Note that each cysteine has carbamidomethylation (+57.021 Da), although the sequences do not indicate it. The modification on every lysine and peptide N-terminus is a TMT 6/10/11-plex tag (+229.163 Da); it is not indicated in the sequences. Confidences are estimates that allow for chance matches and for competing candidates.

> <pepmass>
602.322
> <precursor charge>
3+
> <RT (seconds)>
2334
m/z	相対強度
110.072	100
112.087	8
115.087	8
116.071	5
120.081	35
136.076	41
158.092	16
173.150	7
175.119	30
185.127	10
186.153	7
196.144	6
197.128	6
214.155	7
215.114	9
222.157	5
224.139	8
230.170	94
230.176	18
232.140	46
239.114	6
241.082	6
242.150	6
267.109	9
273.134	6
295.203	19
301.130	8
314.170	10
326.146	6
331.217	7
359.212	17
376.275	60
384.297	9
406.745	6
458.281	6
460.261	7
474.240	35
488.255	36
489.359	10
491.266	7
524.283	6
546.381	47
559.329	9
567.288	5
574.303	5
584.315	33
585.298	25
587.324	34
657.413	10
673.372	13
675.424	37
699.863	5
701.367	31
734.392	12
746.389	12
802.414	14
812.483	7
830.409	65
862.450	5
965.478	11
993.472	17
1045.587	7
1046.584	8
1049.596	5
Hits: {"EDQVEYHEGLK": "very strong"}
Chemical formula: C74[13C]8H127N17[15N]2O26
Calculated mass: 1803.9409 Da
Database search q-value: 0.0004
Protein: Dedicator of cytokinesis protein 11 (DOCK11, Q5JSL3)
Protein's organism: Homo sapiens
Precursor neutral mass: 1803.944 Da
Order taken from the database: Q3-V4
Ions assigned:
immonium H: 110.072
immonium Y: 136.076
tag ion: 230.170
int(HE-CO): 239.114
int(HE): 267.109
int(YH-CO): 273.134
int(YH): 301.130
a1: 331.217
b1: 359.212
y1: 376.275
y5^2: 406.745
b2: 474.240
y2: 489.359
y3: 546.381
a3: 574.303
y4-H2O: 657.413
a4: 673.372
y4: 675.424
b4: 701.367
a5: 802.414
y5: 812.483
b5: 830.409
a6: 965.478
b6: 993.472

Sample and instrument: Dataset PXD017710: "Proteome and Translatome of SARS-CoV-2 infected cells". This one is from Homo sapiens. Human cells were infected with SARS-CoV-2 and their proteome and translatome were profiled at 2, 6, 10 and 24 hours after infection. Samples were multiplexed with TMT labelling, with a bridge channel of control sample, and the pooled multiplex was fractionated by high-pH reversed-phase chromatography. Sample details: run type: fraction series; material: cells; fraction: 1. The sample was digested using trypsin. Peptides were fragmented with HCD and the spectra were recorded on Q Exactive HF.